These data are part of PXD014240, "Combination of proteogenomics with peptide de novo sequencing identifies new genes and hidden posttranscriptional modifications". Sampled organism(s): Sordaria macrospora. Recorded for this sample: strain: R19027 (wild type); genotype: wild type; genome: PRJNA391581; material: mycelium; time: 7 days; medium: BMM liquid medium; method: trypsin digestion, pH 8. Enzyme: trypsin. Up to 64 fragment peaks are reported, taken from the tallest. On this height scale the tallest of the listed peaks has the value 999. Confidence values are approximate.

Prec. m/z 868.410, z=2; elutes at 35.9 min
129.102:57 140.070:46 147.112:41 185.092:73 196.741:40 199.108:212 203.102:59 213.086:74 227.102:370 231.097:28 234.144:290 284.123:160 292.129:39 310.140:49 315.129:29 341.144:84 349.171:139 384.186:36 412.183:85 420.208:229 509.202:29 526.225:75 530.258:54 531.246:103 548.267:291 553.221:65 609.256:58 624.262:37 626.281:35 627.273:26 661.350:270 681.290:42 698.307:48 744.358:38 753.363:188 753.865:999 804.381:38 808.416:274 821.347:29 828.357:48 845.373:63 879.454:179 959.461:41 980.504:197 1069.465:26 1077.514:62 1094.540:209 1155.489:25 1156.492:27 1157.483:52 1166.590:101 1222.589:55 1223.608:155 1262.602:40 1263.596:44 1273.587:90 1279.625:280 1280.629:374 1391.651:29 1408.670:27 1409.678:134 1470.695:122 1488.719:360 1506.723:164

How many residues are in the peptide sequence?
A total of 17 residues.

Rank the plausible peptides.
ETPEGGANTAFIQADSK (very strong, 99%)

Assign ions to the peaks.
129.102 y1-H2O, 147.112 y1, 199.108 int TP, 203.102 a2, 213.086 b2-H2O, 227.102 int PE, 231.097 b2, 234.144 y2, 284.123 int PEG, 310.140 b3-H2O, 315.129 int QAD, 341.144 int PEGG, 349.171 y3, 412.183 int PEGGA, 420.208 y4, 526.225 int PEGGAN, 530.258 y5-H2O, 548.267 y5, 553.221 b6-H2O, 624.262 b7-H2O, 661.350 y6, 744.358 y15-H2O(2+), 753.363 y15(2+), 808.416 y7, 879.454 y8, 980.504 y9, 1077.514 y10-NH3, 1094.540 y10, 1262.602 y13-NH3, 1263.596 y13-NH3 M+1, 1279.625 y13, 1280.629 y13 M+1, 1391.651 y14-NH3, 1408.670 y14

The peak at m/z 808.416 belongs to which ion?
Peak at m/z 808.416, assigned y7: the last 7 residues (FIQADSK), charge 1+.